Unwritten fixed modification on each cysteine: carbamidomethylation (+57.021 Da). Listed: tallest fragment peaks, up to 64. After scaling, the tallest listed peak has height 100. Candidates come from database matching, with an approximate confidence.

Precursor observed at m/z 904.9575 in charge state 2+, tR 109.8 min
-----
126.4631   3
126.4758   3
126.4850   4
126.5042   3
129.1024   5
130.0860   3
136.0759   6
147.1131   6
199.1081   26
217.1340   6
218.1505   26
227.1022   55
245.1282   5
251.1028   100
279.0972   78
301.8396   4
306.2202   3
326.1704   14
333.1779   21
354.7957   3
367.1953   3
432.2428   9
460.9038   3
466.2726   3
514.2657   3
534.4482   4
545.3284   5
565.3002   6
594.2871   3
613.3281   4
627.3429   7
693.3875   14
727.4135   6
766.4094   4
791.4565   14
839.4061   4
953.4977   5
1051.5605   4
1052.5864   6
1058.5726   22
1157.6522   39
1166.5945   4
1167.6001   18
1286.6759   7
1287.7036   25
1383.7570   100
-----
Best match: DYFPEVN(-nh3)GIVFLVDAK [moderate]
Peak assignments: 129.1024 [y1-H2O], 130.0860 [y1-NH3], 136.0759 [Y immonium], 147.1131 [y1], 199.1081 [internal-PE-CO], 217.1340 [internal-FP-CO], 218.1505 [y2], 227.1022 [internal-PE], 245.1282 [internal-FP], 251.1028 [a2], 279.0972 [b2], 326.1704 [internal-PEV], 333.1779 [y3], 367.1953 [internal-VN(-nh3)GI], 432.2428 [y4], 545.3284 [y5], 791.4565 [y7], 1058.5726 [y10], 1157.6522 [y11], 1286.6759 [y12], 1383.7570 [y13]

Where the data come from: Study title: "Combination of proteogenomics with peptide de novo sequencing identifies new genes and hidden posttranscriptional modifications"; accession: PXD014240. This sample is of Sordaria macrospora origin. Sample conditions: strain: R19027 (wild type); genotype: wild type; genome: PRJNA391581; material: mycelium; time: 7 days; medium: BMM liquid medium; method: trypsin digestion, pH 8. The peptides result from digestion with trypsin.